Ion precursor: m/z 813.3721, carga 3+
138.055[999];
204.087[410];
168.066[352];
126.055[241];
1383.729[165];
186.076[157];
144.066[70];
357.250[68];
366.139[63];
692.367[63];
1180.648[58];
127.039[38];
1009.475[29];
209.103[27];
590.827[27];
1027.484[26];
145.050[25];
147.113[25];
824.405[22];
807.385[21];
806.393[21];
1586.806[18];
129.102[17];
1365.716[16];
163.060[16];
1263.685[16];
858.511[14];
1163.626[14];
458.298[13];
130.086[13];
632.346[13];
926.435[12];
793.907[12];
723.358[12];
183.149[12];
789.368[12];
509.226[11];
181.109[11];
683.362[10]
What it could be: {"HAN(HexNAc3Hex4)WTLTPLK": "90%"}
Modifications: an N-glycan of composition HexNAc3Hex4 on N3
Chemical formula: C103H164N18O49
Error: +2.1 ppm
Intensity explained: 85%
Backbone bonds with an ion: 6 of 9
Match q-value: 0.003
Residues the ladder does not order: H1-A2, T5-L6, P8-L9
Matched peaks:
138.055,ox HexNAc fragment
204.087,ox HexNAc
168.066,ox HexNAc-2H2O
1383.729,Y1
186.076,ox HexNAc-H2O
144.066,ox HexNAc fragment
357.250,y3
366.139,ox HexHexNAc
692.367,Y1(2+)
1180.648,Y0
209.103,b2
590.827,Y0(2+)
147.113,y1
824.405,b7
807.385,b7-NH3
806.393,b7-H2O
1586.806,Y2
129.102,y1-H2O
858.511,y7
458.298,y4
130.086,y1-NH3
793.907,Y2(2+)
723.358,b6
509.226,b4
181.109,a2

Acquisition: Digestion enzyme: trypsin. The mass spectrometer used was Q Exactive, with HCD as the fragmentation method.